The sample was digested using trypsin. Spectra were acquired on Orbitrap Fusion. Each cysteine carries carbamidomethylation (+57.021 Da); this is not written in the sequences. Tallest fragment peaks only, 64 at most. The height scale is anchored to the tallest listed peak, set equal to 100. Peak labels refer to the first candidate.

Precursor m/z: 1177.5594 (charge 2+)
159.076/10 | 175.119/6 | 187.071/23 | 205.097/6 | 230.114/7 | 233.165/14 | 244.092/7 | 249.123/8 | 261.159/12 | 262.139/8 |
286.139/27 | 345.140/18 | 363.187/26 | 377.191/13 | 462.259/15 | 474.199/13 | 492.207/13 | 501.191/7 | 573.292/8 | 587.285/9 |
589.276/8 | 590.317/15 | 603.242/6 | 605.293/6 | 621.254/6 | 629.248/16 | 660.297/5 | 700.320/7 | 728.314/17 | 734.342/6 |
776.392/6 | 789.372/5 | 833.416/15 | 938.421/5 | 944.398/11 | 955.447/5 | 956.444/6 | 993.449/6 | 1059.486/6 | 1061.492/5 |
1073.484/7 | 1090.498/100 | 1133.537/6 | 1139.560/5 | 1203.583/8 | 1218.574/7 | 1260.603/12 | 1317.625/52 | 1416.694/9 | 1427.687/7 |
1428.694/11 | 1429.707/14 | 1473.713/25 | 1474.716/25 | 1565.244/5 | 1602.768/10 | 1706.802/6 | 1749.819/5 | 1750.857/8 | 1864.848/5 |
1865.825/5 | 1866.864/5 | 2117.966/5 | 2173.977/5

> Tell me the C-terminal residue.
Lysine (K)

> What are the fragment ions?
  262.139 y(2)
  363.187 y(3)
  462.259 y(4)
  590.317 y(5)
  776.392 y(6)
  833.416 y(7)
  993.449 y(8)
  1090.498 y(9)
  1203.583 y(10)
  1260.603 y(11)
  1317.625 y(12)
  1416.694 y(13)
  1473.713 y(14)
  1602.768 y(15)
  1749.819 y(16)
  1864.848 y(17)
  261.159 b(2)
  605.293 b(6)
  938.421 b(9)
  573.292 y(5)-NH3
  587.285 b(6)-H2O
  734.342 b(7)-H2O
  1133.537 b(12)-H2O
  233.165 a(2)
  159.076 TG internal
  187.071 AD internal
  230.114 TGA internal
  244.092 GAD internal
  249.123 FT internal
  286.139 EGV internal
  345.140 TGAD internal
  501.191 PCGW internal
  629.248 PCGWQ internal
  728.314 PCGWQV internal
  1474.716 y(14) 13C

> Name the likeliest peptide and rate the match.
IFTGADFEGVGGLPCGWQVTDK
Confidence in the match: 0.99

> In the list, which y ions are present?
y2, y3, y4, y5, y6, y7, y8, y9, y10, y11, y12, y13, y14, y15, y16 and y17.

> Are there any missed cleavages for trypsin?
No site was missed.

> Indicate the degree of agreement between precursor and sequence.
Error in ppm: -0.3 (calculated m/z 1177.5597).

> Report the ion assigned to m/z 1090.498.
You are looking at y(9) at m/z 1090.498, which corresponds to the last 9 residues (PCGWQVTDK), charge 1+.